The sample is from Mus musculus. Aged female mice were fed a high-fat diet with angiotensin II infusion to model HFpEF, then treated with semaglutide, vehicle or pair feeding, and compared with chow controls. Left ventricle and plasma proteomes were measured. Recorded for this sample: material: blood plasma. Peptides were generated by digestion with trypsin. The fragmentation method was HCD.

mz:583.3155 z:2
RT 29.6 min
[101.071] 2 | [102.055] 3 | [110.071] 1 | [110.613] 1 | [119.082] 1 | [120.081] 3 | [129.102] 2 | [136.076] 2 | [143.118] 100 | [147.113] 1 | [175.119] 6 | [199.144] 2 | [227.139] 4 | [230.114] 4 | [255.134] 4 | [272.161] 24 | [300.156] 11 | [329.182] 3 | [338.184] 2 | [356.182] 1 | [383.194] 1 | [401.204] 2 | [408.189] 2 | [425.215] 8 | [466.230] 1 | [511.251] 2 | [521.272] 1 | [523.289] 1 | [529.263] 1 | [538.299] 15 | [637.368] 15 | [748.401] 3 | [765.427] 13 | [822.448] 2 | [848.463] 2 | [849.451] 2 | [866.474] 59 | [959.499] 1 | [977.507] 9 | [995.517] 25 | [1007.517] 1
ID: [Carbamidomethyl]-LETQVLSYR (good)
Monoisotopic mass: 1164.6139 Da | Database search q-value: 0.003 | Protein: Alpha-1B-glycoprotein (A1bg, Q19LI2) | Protein's organism: Mus musculus | Precursor neutral mass: 1164.616 Da
Annotation: 175.119 is y1, 338.184 is y2, 425.215 is y3, 538.299 is y4, 637.368 is y5, 765.427 is y6, 866.474 is y7, 995.517 is y8, 300.156 is b2, 401.204 is b3, 529.263 is b4, 408.189 is y3-NH3, 521.272 is y4-NH3, 748.401 is y6-NH3, 848.463 is y7-H2O, 849.451 is y7-NH3, 977.507 is y8-H2O, 383.194 is b3-H2O, 511.251 is b4-H2O, 143.118 is a1, 272.161 is a2, 230.114 is int TQ, 329.182 is int TQV, 101.071 is imm(Q), 102.055 is imm(E), 136.076 is imm(Y)